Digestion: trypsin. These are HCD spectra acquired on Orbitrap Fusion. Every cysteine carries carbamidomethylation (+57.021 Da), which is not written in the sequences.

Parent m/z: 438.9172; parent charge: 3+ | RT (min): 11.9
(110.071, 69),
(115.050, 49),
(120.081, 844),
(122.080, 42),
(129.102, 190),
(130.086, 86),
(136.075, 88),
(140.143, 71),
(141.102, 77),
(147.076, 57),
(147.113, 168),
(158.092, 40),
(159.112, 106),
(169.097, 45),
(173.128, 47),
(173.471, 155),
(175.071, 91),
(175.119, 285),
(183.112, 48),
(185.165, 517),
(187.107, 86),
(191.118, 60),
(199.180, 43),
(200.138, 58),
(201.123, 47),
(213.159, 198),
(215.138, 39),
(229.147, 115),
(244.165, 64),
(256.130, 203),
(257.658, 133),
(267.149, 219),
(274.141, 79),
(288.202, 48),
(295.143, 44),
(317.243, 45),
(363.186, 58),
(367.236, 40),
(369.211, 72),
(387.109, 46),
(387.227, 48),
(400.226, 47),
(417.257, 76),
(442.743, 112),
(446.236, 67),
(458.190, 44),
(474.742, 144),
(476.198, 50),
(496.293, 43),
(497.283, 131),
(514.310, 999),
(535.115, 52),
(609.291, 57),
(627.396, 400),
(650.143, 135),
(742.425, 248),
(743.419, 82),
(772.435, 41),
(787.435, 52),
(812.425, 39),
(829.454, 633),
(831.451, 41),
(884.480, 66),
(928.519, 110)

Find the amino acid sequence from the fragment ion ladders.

At charge 3+, a precursor m/z of 438.9172 gives a neutral mass of 1313.730 Da.

The y series is read from the C-terminus and starts from water plus a proton (19.018):
y1 175.119: +156.101 = R
y 417.257: +242.138 = a gap, perhaps E + L/I, or K + N
y 514.310: +97.053 = P
y 627.396: +113.086 = L/I
y 742.425: +115.029 = D
y 829.454: +87.029 = S
y 928.519: +99.065 = V
Interval from the last y ion to the full peptide (MH+): 386.22 = an unresolved gap

b series from the N-terminal end, starting value H+ (1.007):
b2 213.159: +212.152 = a gap, perhaps L/I + V
b4 387.227: +174.068 = maybe S + S

Result: [gap 212.152][gap 174.068]VSDLP[gap 242.138]R, incomplete where a mass is shown. L is written for L/I.

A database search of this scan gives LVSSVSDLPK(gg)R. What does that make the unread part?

LV accounts for the 212.152 gap (calc. 212.152).
SS accounts for the 174.068 gap (calc. 174.064).
K(gg) accounts for the 242.138 gap (calc. 242.138).
The peptide's calculated mass is 1313.730 Da.

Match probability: 0.99
Marked peaks:
mz,ion
514.310,y3
829.454,y6
185.165,a2
627.396,y4
175.119,y1
742.425,y5
256.130,VSS-H2O internal
213.159,b2
257.658,y3^2+
497.283,y3-NH3
928.519,y7
159.112,VS-CO internal
175.071,SS internal
187.107,VS internal
274.141,VSS internal
417.257,y2
369.211,b4-H2O
147.076,SS-CO internal
387.227,b4
400.226,y2-NH3
169.097,VS-H2O internal
158.092,y1-NH3
812.425,y6-NH3